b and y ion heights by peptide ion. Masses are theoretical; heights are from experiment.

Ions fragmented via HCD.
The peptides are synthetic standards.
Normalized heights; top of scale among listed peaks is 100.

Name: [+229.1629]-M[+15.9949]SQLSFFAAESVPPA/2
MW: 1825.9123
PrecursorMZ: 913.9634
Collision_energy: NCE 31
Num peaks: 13
187.108 29 y_2
284.160 100 y_3
592.296 2 b_3
705.380 7 b_4
741.378 3 y_8
792.412 4 b_5
939.481 11 b_6
1086.549 7 b_7
1157.586 6 b_8
1228.623 3 b_9
1357.666 3 b_10
1444.698 8 b_11
1543.766 3 b_12

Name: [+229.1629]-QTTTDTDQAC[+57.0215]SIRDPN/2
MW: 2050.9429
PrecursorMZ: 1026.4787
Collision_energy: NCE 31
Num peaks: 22
230.114 6 y_2
345.140 4 y_3
358.229 23 b_1
459.276 10 b_2
501.242 3 y_4
560.324 7 b_3
614.326 3 y_5
661.372 6 b_4
701.358 4 y_6
776.399 39 b_5
854.412 13 b_13^2+
861.388 3 y_7
877.446 3 b_6
911.926 100 b_14^2+
932.425 3 y_8
960.452 3 b_15^2+
992.473 32 b_7
1060.484 26 y_9
1120.532 3 b_8
1191.569 3 b_9
1276.559 14 y_11
1694.729 1 y_15

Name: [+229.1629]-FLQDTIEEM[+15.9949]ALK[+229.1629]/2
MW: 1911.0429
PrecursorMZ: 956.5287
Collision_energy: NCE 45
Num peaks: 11
376.276 48 y_1
377.239 100 b_1
489.360 20 y_2
490.323 41 b_2
560.397 17 y_3
618.381 22 b_3
733.408 71 b_4
834.456 27 b_5
836.475 1 y_5
1076.583 12 b_7
1205.625 4 b_8

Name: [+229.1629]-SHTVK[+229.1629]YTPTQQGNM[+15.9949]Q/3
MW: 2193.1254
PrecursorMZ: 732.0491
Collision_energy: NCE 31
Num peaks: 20
147.076 16 y_1
294.112 30 y_2
317.202 3 b_1
408.155 7 y_3
454.261 5 b_2
465.176 4 y_4
506.321 19 b_5^2+
555.309 2 b_3
587.853 26 b_6^2+
593.235 4 y_5
638.377 100 b_7^2+
654.377 4 b_4
737.427 29 b_9^2+
801.456 50 b_10^2+
865.486 37 b_11^2+
893.996 19 b_12^2+
919.394 6 y_8
951.018 35 b_13^2+
1024.535 4 b_14^2+
1275.746 4 b_7

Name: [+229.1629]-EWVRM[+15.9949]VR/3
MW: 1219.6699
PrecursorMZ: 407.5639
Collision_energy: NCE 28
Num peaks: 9
175.119 83 y_1
274.187 33 y_2
359.213 83 b_1
400.734 100 b_4^2+
421.223 33 y_3
431.739 83 y_6^2+
474.252 50 b_5^2+
523.786 50 b_6^2+
545.292 100 b_2